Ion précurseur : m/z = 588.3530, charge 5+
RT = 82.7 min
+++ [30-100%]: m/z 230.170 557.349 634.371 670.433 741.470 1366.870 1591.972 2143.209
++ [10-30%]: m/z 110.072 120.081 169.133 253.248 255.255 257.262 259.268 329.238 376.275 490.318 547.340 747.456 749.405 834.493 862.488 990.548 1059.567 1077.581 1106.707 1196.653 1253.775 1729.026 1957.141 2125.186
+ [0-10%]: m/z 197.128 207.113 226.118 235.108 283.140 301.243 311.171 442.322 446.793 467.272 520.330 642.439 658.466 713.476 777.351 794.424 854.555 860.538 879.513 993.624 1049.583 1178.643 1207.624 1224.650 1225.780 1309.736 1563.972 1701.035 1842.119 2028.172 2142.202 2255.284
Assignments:
m/z 376.275: y1
m/z 490.318: y2
m/z 547.340: y3
m/z 634.371: y4
m/z 747.456: y5
m/z 860.538: y6
m/z 329.238: b1
m/z 442.322: b2
m/z 557.349: b3
m/z 670.433: b4
m/z 741.470: b5
m/z 854.555: b6
m/z 301.243: a1
m/z 642.439: a4
m/z 713.476: a5
m/z 283.140: PGQ internal
m/z 311.171: PVN internal
m/z 467.272: PVNR internal
m/z 120.081: imm F
m/z 230.170: intact tag
Best candidate: [TMT6plex]-VLDLAIPVNRPGQLQSFLLSGNK[TMT6plex]
Match confidence: 99%
Modifications: a TMT 6/10/11-plex tag on the N-terminus and a TMT 6/10/11-plex tag on K23; Calculated monoisotopic mass: 2936.7217 Da; Mass error: +2.3 ppm; Matched intensity: 42%; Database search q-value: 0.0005; Protein match: Cupin type-1 domain-containing protein (KIW84_055579, A0A9D5AFY5); Protein positions: 84-106; Protein's organism: Pisum sativum; Precursor neutral mass: 2936.729 Da

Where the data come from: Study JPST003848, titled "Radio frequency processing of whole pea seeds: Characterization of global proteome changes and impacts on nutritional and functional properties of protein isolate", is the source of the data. The sample was prepared from Lathyrus oleraceus subsp. oleraceus. Yellow pea seeds were treated with radio frequency processing and the protein isolate was analysed by TMT-labelled global proteomics. Runs are fractions of two TMT plexes; the mixed conditions are labelled within each run. The protein sample was treated with trypsin for digestion. Run on Q Exactive.